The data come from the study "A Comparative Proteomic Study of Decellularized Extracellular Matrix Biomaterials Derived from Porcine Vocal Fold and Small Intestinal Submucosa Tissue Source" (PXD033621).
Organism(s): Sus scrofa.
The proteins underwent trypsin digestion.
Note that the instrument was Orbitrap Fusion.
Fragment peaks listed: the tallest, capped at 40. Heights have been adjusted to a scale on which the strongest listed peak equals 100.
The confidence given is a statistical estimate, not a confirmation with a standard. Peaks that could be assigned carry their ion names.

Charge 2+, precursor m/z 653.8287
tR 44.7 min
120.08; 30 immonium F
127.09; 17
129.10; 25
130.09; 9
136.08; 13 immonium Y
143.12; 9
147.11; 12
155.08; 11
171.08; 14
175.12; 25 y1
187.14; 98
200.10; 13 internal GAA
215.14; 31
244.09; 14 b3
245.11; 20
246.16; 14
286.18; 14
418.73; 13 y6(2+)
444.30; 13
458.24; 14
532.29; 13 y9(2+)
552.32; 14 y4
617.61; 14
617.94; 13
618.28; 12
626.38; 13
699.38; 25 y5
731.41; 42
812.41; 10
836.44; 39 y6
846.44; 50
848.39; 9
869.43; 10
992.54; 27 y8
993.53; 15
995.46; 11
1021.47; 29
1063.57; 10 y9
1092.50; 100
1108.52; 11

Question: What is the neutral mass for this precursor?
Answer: Result 1305.643 Da; calc: (m/z − 1.00728) × 2.

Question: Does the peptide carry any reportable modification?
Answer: Negative.

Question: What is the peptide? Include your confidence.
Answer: DGAAGVHFIYTR
Reliability: very high, 99%
Also possible: none found

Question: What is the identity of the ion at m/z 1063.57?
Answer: m/z 1063.57 is assigned as y9, that is, the last 9 residues (AGVHFIYTR), charge 1+.

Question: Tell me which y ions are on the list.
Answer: y1, y4, y5, y6, y8 and y9.

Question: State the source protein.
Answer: Heteroous nuclear ribonucleoprotein F (HNRNPF, A0A4X1U2Y8), residues 38 to 49; the same sequence is also encoded elsewhere (other genes: 1).

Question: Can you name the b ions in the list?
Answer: b3.